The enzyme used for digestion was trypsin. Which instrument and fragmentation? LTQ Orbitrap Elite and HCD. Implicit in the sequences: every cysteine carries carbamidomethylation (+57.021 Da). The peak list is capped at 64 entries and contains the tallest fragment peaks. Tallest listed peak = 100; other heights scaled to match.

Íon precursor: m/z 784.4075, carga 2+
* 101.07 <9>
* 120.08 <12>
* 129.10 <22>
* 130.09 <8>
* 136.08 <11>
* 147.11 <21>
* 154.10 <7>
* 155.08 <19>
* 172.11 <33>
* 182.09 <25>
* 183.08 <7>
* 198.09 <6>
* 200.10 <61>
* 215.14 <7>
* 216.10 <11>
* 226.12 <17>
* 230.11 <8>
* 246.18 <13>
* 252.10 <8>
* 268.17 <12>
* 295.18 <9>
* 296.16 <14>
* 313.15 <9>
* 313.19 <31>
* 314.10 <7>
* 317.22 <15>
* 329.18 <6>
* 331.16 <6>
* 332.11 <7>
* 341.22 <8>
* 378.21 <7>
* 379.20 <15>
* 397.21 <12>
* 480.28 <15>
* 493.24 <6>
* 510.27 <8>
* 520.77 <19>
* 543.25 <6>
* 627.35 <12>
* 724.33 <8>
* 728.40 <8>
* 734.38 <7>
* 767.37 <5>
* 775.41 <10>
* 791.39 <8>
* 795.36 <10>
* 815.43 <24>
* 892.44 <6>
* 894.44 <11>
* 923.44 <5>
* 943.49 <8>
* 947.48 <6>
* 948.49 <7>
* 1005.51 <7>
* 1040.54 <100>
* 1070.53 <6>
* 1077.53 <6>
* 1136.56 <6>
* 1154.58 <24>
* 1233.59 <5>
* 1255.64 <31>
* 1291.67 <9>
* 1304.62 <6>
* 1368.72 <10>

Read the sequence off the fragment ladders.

Converting the precursor at m/z 784.4075 (2+) to neutral mass gives 1566.800 Da.

y fragments, read from the C-terminus, starting with one water and one proton (19.018):
y1 147.11: +128.09 = K
y2 246.18: +99.07 = V
y3 317.22: +71.04 = A
y4 480.28: +163.06 = Y
y5 627.35: +147.07 = F
y6 728.40: +101.05 = T
y7 815.43: +87.03 = S
y8 943.49: +128.06 = Q
y9 1040.54: +97.05 = P
y10 1154.58: +114.04 = N
y11 1255.64: +101.06 = T
y12 1368.72: +113.08 = L/I
From: last y ion; to: whole peptide (MH+); difference: 199.09 = a gap, perhaps A + Q

The b series goes from the N-terminus, and its starting value is a proton (1.007):
b2 200.10: +199.09 = a gap, perhaps A + Q
b3 313.19: +113.09 = L/I

Sequence with mass gaps: (199.09 Da)LTNPQSTFYAVK. L is written for L/I.

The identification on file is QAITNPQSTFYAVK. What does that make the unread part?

Gap 199.09 -> QA (199.096)
Calculated mass 1566.804 Da; observed 1566.800 Da.

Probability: 0.99
Matched peaks:
* 147.11 = y1
* 246.18 = y2
* 317.22 = y3
* 480.28 = y4
* 627.35 = y5
* 728.40 = y6
* 815.43 = y7
* 943.49 = y8
* 1040.54 = y9
* 520.77 = y9^2+
* 1154.58 = y10
* 1255.64 = y11
* 1368.72 = y12
* 200.10 = b2
* 313.19 = b3
* 129.10 = y1-H2O
* 130.09 = y1-NH3
* 182.09 = b2-H2O
* 183.08 = b2-NH3
* 295.18 = b3-H2O
* 296.16 = b3-NH3
* 397.21 = b4-NH3
* 510.27 = b5-H2O
* 1070.53 = b10-H2O
* 1233.59 = b11-H2O
* 1304.62 = b12-H2O
* 101.07 = a1
* 172.11 = a2
* 775.41 = p-H2O^2+
* 198.09 = internal TN-H2O
* 215.14 = internal IT
* 216.10 = internal TN
* 226.12 = internal PQ
* 313.15 = internal TNP
* 329.18 = internal ITN
* 724.33 = internal PQSTFY
* 120.08 = F immonium
* 136.08 = Y immonium